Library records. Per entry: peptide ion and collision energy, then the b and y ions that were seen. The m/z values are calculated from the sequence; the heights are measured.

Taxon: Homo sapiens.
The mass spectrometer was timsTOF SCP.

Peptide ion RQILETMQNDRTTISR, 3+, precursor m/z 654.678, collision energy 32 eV
367.219[999] = y6 2+
371.216[581] = b6 2+
375.235[500] = y3
398.251[835] = b3
424.733[401] = y7 2+
476.283[672] = y4
511.335[450] = b4
557.787[426] = b9 2+
577.330[729] = y5
640.378[426] = b5
661.828[811] = y11 2+
726.349[655] = y12 2+
733.432[213] = y6
741.425[712] = b6
794.399[590] = b13 2+
839.433[90] = y14 2+
848.458[205] = y7
850.941[352] = b14 2+
872.466[524] = b7
903.462[540] = y15 2+
1000.524[393] = b8
1229.594[393] = b10

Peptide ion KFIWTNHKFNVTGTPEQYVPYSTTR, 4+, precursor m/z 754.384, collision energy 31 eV
276.167[190] = y2
276.171[217] = b2
362.685[547] = y6 2+
412.219[362] = y7 2+
464.245[258] = b7 2+
464.246[167] = y4
528.293[90] = b8 2+
557.780[181] = y9 2+
575.334[244] = b4
627.310[154] = y5
670.828[208] = y11 2+
676.382[45] = b5
708.383[149] = b11 2+
724.362[999] = y6
787.417[249] = b13 2+
790.425[235] = b6
823.431[226] = y7
837.941[267] = b14 2+
950.989[357] = b16 2+
986.494[149] = y8
1015.018[452] = b17 2+
1096.550[41] = b18 2+

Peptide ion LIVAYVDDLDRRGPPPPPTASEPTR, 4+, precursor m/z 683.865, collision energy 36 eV
326.244[923] = b3
373.219[999] = y3
397.281[630] = b4
478.246[684] = y9 2+
502.262[434] = y4
575.299[597] = y11 2+
589.294[652] = y5
660.331[510] = y6
730.386[793] = y14 2+
743.904[206] = b13 2+
761.379[315] = y7
792.431[98] = b14 2+
858.432[717] = y8
889.483[109] = b16 2+

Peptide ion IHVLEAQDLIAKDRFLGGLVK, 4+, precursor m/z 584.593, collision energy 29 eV
246.181[261] = y2
251.150[999] = b2
296.676[239] = b5 2+
350.219[567] = b3
416.287[54] = y4
453.738[297] = b8 2+
463.303[288] = b4
473.308[153] = y5
502.798[369] = y9 2+
566.846[274] = y10 2+
592.345[472] = b5
602.364[617] = y11 2+
658.906[405] = y12 2+
663.382[108] = b6
715.448[99] = y13 2+
772.962[261] = y14 2+
791.441[153] = b7
836.991[153] = y15 2+
872.509[162] = y16 2+
875.486[40] = b15 2+
889.562[324] = y8
906.468[95] = b8
937.031[207] = y17 2+
960.539[207] = b17 2+
993.573[356] = y18 2+
1004.589[166] = y9
1019.552[315] = b9

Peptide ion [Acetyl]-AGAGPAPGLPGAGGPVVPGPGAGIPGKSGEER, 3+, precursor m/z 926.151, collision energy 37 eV
299.135[779] = b4
304.162[288] = y2
396.188[439] = b5
430.217[416] = y8 2+
467.225[870] = b6
486.759[500] = y9 2+
550.788[666] = y11 2+
564.278[522] = b7
577.258[91] = y5
621.299[212] = b8
656.336[674] = y14 2+
704.863[424] = y15 2+
705.353[469] = y6
734.383[386] = b9
754.397[999] = y16 2+
762.374[356] = y7
852.457[189] = y18 2+
859.427[568] = y8
909.479[454] = y20 2+
972.511[250] = y9
1022.035[878] = y23 2+
1100.569[295] = y11
1155.614[182] = y26 2+
1157.591[484] = y12

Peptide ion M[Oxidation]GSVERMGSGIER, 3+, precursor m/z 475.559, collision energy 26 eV
281.153[798] = y5 2+
304.162[999] = y2
391.165[789] = b4
417.246[378] = y3
453.235[680] = y8 2+
474.267[428] = y4
517.756[176] = y9 2+
561.299[470] = y5
567.290[688] = y10 2+
610.806[630] = y11 2+
618.321[84] = y6
639.317[512] = y12 2+
749.361[361] = y7
1008.424[529] = b10

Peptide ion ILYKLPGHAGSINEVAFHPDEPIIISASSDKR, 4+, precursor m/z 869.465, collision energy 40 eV
227.175[510] = b2
303.214[999] = y2
375.691[620] = y7 2+
432.233[817] = y8 2+
488.775[561] = y9 2+
505.273[423] = y4
518.334[343] = b4
569.324[474] = b11 2+
592.305[438] = y5
593.843[474] = y11 2+
631.418[379] = b5
658.364[328] = y12 2+
663.342[197] = y6
682.888[365] = b13 2+
750.374[569] = y7
764.404[467] = y14 2+
785.492[510] = b7
863.458[211] = y8
905.996[350] = b17 2+
922.551[452] = b8
976.542[284] = y9
1145.087[80] = b21 2+
1186.679[66] = y11
1306.697[211] = b24 2+

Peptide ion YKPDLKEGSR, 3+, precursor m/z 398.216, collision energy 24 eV
288.659[223] = y5 2+
292.166[135] = b2
319.172[421] = y3
345.201[283] = y6 2+
402.714[263] = y7 2+
448.215[999] = y4
451.241[654] = y8 2+
515.288[128] = y9 2+
576.310[276] = y5
617.329[79] = b5
689.394[233] = y6
804.421[161] = y7
901.474[105] = y8

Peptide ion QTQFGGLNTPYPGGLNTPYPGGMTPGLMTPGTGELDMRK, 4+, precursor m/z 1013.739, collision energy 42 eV
434.254[396] = y3
475.242[749] = y8 2+
505.241[310] = b4
552.279[680] = y10 2+
562.262[405] = b5
602.803[405] = y11 2+
668.323[870] = y12 2+
732.367[810] = b7
753.376[164] = y14 2+
801.903[560] = y15 2+
846.410[655] = b8
848.429[612] = y7
917.947[388] = y17 2+
947.458[482] = b9
949.477[999] = y8
1023.495[77] = y20 2+
1103.551[95] = y10
1153.552[172] = y22 2+

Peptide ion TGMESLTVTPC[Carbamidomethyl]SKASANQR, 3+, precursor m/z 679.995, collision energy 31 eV
290.117[528] = b3
419.159[459] = b4
506.192[82] = b5
511.246[151] = y9 2+
559.772[999] = y10 2+
610.296[873] = y11 2+
619.276[396] = b6
646.327[710] = y6
659.830[126] = y12 2+
696.828[496] = b13 2+
710.354[616] = y13 2+
766.896[308] = y14 2+
810.412[371] = y15 2+
819.392[251] = b8
861.454[295] = y8
868.403[396] = b17 2+
874.933[471] = y16 2+
968.964[320] = y18 2+
1021.484[358] = y9
1118.537[226] = y10
1219.585[415] = y11

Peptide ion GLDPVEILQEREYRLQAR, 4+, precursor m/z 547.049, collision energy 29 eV
286.140[790] = b3
403.735[674] = y6 2+
482.261[407] = b5
487.299[500] = y4
546.307[674] = y8 2+
852.463[999] = y13 2+
935.506[534] = y7

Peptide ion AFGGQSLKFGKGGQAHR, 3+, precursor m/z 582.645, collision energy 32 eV
479.254[999] = y9 2+
543.302[932] = y10 2+
568.295[373] = y5
599.844[133] = y11 2+
618.330[746] = b13 2+
625.316[666] = y6
661.330[346] = b7
753.411[586] = y7
764.411[586] = y15 2+
810.433[959] = y8
957.501[639] = y9

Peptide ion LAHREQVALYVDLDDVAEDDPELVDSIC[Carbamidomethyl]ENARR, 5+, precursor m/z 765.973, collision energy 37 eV
322.187[668] = b3
331.220[172] = y2
368.198[541] = b6 2+
417.733[738] = b7 2+
453.251[662] = b8 2+
478.288[465] = b4
503.248[305] = y8 2+
509.793[782] = b9 2+
516.300[547] = y4
560.762[401] = y9 2+
591.325[675] = b10 2+
607.331[433] = b5
610.296[414] = y10 2+
640.859[687] = b11 2+
645.343[191] = y5
666.838[185] = y11 2+
698.373[999] = b12 2+
731.359[420] = y12 2+
735.390[509] = b6
754.915[178] = b13 2+
779.886[936] = y13 2+
805.373[318] = y6
834.458[312] = b7
837.399[216] = y14 2+
869.942[496] = b15 2+
894.913[395] = y15 2+
905.495[235] = b8
919.476[312] = b16 2+
959.434[821] = y16 2+
994.953[414] = y17 2+
1005.489[566] = y8
1018.579[305] = b9
1044.487[356] = y18 2+
1102.000[191] = y19 2+
1120.516[248] = y9
1134.543[369] = b20 2+
1353.667[261] = b24 2+